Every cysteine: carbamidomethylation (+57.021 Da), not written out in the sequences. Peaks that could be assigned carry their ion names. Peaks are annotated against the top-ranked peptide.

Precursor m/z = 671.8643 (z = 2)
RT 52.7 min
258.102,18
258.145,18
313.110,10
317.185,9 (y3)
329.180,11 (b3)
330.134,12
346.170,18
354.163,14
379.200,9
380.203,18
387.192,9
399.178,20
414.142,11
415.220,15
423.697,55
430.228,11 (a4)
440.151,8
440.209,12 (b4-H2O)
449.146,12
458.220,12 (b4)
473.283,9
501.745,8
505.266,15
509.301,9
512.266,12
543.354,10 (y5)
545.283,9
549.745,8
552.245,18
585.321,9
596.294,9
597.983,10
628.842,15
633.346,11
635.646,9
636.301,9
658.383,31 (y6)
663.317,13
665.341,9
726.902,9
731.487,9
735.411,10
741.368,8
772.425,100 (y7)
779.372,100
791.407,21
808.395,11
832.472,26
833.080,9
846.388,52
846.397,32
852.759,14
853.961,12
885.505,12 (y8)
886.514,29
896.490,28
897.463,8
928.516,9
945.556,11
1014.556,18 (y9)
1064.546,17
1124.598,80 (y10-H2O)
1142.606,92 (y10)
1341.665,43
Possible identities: {"SIQELNDIIAAR": "secure, 99%"}
Mods: none; Chemical formula: C57H99N17O20; Monoisotopic mass: 1341.7252 Da; Error: -8.3 ppm; Intensity explained: 31%; Backbone bonds with an ion: 7 of 11; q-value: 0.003; Measured neutral mass: 1341.714 Da; Order taken from the database: S1-I2, A10-R12

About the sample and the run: The sample was digested using trypsin.